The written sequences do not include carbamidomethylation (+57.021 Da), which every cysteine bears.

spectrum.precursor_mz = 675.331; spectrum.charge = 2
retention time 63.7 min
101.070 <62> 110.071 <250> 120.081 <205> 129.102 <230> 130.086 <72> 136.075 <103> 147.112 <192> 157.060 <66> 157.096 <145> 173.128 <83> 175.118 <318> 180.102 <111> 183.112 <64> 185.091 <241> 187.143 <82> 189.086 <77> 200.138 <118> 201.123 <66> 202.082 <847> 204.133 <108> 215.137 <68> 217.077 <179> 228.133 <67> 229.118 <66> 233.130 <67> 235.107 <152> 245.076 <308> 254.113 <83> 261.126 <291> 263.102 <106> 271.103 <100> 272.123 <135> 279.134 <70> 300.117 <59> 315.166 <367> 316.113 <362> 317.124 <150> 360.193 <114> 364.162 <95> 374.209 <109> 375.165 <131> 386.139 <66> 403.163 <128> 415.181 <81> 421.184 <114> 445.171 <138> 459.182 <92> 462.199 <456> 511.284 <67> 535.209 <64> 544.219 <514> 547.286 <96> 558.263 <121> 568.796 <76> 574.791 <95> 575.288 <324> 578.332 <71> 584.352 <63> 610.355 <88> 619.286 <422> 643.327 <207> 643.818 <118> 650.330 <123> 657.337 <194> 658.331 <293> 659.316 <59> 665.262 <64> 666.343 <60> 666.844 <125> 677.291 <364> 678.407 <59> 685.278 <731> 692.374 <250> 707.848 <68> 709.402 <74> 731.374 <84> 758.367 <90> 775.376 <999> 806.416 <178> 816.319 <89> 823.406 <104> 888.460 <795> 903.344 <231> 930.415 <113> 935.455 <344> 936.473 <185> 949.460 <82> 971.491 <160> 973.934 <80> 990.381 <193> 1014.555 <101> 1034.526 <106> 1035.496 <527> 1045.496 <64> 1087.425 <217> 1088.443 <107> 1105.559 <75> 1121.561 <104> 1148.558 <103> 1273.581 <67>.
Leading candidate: SNIM(+15.99)LVGPTGCGK - 99%
Molecular formula: C55H96N16O19S2
Calculated mass: 1348.6479 Da
Intensity explained: 40%
Backbone bonds with an ion: 9 of 12
Neutral mass: 1348.647 Da
Residues the ladder does not order: S1-N2, V6-G7, P8-T9
What each peak is: y1 (147.112), y2 (204.133), y3 (364.162), y4 (421.184), y6 (619.286), y8 (775.376), y9 (888.460), y10 (1035.496), y11 2+ (574.791), b2 (202.082), b3 (315.166), b4 (462.199), b5 (575.288), b7 (731.374), y1-H2O (129.102), y1-NH3 (130.086), y10-CH4SO (971.491), b4-NH3 (445.171), b5-CH4SO (511.284), b5-NH3 (558.263), b6-CH4SO (610.355), a5 (547.286), parent-CH4SO 2+ (643.327), M(+15.99)LV internal (360.193), IM(+15.99)L internal (374.209), NIM(+15.99) internal (375.165)

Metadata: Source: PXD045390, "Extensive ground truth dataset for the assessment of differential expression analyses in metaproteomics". The protease here was trypsin. The measurements used Orbitrap Exploris 480 as the mass spectrometer and HCD for fragmentation.